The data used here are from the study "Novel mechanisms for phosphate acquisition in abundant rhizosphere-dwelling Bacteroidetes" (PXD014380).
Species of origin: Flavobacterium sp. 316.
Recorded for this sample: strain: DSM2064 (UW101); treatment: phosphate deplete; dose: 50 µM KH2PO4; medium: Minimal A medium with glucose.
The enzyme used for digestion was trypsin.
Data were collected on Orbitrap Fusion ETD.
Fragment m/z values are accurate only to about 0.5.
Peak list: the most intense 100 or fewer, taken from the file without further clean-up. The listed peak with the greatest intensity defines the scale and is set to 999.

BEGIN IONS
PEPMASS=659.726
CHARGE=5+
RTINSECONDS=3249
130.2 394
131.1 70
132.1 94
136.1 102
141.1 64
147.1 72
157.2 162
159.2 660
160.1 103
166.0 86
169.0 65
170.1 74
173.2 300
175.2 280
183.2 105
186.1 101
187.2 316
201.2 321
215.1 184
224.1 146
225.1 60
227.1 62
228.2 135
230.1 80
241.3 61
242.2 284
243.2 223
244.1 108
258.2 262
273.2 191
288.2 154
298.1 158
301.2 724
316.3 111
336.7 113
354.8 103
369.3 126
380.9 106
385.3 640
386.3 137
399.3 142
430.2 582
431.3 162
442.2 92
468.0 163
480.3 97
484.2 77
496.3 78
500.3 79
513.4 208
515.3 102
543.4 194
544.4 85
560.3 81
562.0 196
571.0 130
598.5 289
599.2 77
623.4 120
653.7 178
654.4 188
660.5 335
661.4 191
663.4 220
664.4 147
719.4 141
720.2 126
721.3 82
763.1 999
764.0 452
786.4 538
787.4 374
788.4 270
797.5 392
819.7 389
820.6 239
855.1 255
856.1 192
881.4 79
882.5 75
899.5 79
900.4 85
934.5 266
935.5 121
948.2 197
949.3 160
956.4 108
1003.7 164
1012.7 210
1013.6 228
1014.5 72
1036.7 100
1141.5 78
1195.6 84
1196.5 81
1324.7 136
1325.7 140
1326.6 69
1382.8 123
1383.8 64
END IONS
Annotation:
* 763.1 = y12++
* 301.2 = b2
* 159.2 = W immonium
* 385.3 = y3
* 430.2 = b3
* 786.4 = b6
* 797.5 = y6
* 819.7 = y13++
* 598.5 = y9++
* 175.2 = y1
* 934.5 = y7
* 855.1 = y14++
* 1012.7 = y16++
* 513.4 = y4
* 948.2 = y15++
* 543.4 = b4
* 273.2 = a2
* 468.0 = y7++
* 431.3 = b3 isotope
* 157.2 = y1-H2O
* 288.2 = y2
* 399.3 = y6++
* 1325.7 = y10 isotope
* 386.3 = y3 isotope
* 1324.7 = y10
* 1382.8 = b23-H2O++ or b12-H2O
* 935.5 = y7 isotope
* 136.1 = Y immonium
* 515.3 = a4
* 544.4 = b4 isotope
* 1195.6 = y9
* 899.5 = b7
* 881.4 = b7-H2O
* 496.3 = y4-NH3
Best match: YHELQDLGTTIEWAISIEC[Carbamidomethyl]THHFQPLR, firm
PTMs: carbamidomethylation on C19 | Matched intensity: 48% | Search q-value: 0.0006 | Measured neutral mass: 3293.594 Da | Order not fixed by the main ion series: Y1-H2, Q5-D6, G8-I11, S16-I17, C19-T20, H22-F23